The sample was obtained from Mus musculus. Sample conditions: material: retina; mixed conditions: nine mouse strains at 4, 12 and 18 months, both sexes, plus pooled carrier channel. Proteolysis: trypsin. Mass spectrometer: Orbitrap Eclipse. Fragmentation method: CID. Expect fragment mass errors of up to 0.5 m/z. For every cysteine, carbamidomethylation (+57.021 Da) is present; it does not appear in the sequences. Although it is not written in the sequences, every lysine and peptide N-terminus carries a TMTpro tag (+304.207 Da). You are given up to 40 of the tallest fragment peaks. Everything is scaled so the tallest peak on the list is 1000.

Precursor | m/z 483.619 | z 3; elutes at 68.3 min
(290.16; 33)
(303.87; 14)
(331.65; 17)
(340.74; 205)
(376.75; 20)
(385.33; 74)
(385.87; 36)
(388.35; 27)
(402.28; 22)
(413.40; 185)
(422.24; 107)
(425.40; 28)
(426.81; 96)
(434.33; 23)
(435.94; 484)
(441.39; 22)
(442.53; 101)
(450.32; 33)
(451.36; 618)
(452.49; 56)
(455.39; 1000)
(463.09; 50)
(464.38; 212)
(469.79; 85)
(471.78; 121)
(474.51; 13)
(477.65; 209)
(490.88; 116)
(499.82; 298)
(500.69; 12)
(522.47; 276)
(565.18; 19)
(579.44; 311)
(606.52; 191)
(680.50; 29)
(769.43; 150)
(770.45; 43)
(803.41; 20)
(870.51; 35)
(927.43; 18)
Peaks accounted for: y1 451.36 | y2 522.47 | y3 579.44 | y3^2 290.16 | y4 680.50 | y4^2 340.74 | y5^2 422.24 | b3 606.52 | b4 769.43 | b4^2 385.33 | b5 870.51 | b5^2 435.94 | b6^2 464.38 | b7^2 499.82 | y1-NH3 434.33 | y5-H2O^2 413.40 | y6-H2O^2 469.79 | b5-H2O^2 426.81 | b6-H2O^2 455.39 | b7-H2O^2 490.88 | precursor-H2O^3 477.65 | y1 iso1 452.49 | b4 iso1 770.45
Ranked matches:
1. MGIYTGAK	99%
PTMs: only the fixed ones; Formula: C53[13C]14H111N11[15N]4O17S; Calculated mass: 1447.8354 Da; Organism: Mus musculus; Residues the ladder does not order: M1-I3